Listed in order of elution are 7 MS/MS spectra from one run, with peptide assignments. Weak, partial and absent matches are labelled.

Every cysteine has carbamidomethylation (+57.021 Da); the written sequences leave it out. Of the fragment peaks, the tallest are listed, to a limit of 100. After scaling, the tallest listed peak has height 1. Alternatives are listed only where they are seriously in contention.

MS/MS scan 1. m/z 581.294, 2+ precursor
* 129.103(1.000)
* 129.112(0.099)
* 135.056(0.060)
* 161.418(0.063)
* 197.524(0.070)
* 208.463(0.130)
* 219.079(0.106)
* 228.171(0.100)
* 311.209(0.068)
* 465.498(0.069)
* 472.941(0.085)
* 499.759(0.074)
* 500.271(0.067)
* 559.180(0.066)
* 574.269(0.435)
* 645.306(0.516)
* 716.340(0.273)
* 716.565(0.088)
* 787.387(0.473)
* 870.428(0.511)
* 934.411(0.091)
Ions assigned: no ion series assigned
Peptide: no peptide assigned

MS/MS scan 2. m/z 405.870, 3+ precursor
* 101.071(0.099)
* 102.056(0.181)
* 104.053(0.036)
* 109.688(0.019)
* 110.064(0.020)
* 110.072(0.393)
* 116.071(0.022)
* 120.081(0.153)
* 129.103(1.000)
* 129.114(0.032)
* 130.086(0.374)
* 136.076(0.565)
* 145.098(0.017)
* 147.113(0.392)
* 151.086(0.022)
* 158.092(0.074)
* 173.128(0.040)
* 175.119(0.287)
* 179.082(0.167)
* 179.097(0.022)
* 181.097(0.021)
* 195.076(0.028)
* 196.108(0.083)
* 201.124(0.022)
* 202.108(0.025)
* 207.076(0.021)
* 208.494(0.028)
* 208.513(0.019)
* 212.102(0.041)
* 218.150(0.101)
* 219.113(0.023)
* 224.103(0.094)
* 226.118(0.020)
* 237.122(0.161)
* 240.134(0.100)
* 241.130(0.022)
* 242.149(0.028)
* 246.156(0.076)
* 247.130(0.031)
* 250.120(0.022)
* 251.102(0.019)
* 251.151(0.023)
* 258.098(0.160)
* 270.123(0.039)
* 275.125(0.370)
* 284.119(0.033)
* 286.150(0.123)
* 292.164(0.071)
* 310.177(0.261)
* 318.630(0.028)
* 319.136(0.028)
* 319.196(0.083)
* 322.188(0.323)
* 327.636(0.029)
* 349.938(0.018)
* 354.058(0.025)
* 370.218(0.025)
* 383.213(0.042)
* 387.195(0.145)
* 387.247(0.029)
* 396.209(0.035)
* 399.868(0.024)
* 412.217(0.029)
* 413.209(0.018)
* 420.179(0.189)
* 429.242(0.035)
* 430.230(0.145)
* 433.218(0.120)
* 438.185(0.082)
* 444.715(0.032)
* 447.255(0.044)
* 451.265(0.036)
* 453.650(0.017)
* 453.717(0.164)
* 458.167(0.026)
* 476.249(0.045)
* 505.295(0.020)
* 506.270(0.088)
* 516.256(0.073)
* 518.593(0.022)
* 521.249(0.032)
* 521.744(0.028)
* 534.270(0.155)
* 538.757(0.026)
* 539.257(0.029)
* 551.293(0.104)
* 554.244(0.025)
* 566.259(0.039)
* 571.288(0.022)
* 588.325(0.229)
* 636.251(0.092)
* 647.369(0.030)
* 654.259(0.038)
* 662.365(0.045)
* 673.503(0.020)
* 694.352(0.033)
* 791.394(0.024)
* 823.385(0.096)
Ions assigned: 147.11 y1 +K | 310.18 y2 +Y | 554.24 y4 +ED | 286.15 b2 +RE | 433.22 b3 +F | 534.27 b4 +T | 662.37 b5 +K | 791.39 b6 +E | 396.21 b6++ | 453.72 b7++ +D | 129.10 y1-H2O | 130.09 y1-NH3 | 292.16 y2-H2O | 521.25 y8-H2O++ | 521.74 y8-NH3++ | 516.26 b4-H2O | 387.20 b6-H2O++ | 444.72 b7-H2O++ | 129.11 a1 | 506.27 a4 | 399.87 precursor-H2O+++ | 102.06 imm. E | 120.08 imm. F | 136.08 imm. Y
Peptide: REFTKEDYK
Assignment confidence: 0.80
Close rivals: other, 0.20

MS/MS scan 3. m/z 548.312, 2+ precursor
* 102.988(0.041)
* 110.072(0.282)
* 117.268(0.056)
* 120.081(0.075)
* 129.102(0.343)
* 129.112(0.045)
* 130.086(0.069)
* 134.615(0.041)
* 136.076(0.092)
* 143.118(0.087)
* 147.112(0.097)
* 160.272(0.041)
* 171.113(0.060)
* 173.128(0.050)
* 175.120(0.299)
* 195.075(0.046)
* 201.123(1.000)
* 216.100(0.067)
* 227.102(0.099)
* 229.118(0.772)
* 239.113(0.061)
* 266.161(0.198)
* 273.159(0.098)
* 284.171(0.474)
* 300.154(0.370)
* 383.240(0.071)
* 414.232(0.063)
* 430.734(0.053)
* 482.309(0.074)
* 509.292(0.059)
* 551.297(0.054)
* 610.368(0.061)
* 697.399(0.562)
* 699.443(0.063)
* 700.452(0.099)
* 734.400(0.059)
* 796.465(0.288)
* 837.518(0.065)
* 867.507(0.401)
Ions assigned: no ion series assigned
Peptide: unidentified

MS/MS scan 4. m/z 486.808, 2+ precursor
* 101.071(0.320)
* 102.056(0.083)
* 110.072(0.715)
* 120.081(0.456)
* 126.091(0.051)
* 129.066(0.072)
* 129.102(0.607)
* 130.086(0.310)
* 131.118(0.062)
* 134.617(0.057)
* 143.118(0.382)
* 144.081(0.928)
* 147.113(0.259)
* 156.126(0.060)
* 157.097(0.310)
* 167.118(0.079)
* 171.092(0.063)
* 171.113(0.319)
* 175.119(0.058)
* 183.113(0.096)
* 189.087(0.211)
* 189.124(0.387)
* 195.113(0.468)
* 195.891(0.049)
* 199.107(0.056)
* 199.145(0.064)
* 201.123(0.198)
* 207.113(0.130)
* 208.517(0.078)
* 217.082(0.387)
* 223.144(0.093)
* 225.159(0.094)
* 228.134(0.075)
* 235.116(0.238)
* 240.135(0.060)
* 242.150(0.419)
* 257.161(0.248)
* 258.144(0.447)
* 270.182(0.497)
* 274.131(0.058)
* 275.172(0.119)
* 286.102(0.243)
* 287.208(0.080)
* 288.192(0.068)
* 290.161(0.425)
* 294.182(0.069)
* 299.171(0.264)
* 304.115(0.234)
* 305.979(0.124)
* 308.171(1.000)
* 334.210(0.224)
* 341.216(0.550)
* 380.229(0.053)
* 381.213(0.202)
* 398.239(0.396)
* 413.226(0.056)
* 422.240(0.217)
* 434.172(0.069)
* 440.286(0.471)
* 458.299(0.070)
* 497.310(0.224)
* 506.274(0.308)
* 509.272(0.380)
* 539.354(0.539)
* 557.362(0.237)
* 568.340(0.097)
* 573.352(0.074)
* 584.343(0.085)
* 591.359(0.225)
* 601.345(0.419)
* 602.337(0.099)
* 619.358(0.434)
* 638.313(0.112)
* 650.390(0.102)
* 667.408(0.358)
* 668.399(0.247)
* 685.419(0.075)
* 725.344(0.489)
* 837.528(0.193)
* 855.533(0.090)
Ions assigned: no ion series assigned
Peptide: no confident match
Several fragments fit a peptide of similar m/z: GIHPTIISESFQK, 3+, precursor 486.26. Ions: 147.11 y1 | 171.11 b2 | 275.17 y2 | 308.17 b3 | 422.24 y3 | 506.27 b5 | 509.27 y4 | 619.36 b6 | 638.31 y5 | 725.34 y6

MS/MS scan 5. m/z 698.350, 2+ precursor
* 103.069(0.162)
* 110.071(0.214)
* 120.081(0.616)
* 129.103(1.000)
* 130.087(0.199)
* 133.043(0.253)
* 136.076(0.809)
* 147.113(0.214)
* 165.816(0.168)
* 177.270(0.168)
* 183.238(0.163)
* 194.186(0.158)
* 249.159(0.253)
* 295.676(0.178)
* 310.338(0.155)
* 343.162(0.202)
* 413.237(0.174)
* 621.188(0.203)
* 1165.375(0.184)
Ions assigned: no ion series assigned
Peptide: no peptide assigned

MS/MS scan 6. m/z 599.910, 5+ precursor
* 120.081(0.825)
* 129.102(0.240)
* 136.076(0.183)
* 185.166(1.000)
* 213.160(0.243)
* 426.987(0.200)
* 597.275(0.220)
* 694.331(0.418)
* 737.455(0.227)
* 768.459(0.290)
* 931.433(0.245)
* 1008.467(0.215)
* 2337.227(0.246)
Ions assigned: 597.28 y5 | 694.33 y6 +P | 931.43 y16++ | 1008.47 y18++ +PG | 213.16 b2 +VL | 768.46 b8 | 185.17 a2 | 120.08 imm. F
Peptide: VLDAAGKLVLPGGIDTHTHMQFPFMGSR
Assignment confidence: 0.60
Close rivals: other, 0.40

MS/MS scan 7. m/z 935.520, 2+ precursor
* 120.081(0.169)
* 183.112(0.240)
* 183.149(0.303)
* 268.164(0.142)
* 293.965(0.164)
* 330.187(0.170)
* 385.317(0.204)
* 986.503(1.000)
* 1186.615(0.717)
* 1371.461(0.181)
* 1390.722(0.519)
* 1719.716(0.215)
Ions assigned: 986.50 y8 | 1186.62 y10 +SL | 1390.72 y12 +GF | 268.16 GLP internal | 120.08 imm. F
Peptide: VGLPIGFSLPDCLQVVR
Assignment confidence: 0.60
Close rivals: other, 0.40

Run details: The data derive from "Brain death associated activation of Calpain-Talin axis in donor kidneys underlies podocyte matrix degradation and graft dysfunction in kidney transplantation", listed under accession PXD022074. Organism: Homo sapiens. The sample: run type: fraction series; material: kidney cortex biopsy, pooled; fraction: gel slice 12. Protease for the digest: trypsin. The experiment used Q Exactive HF as its mass spectrometer.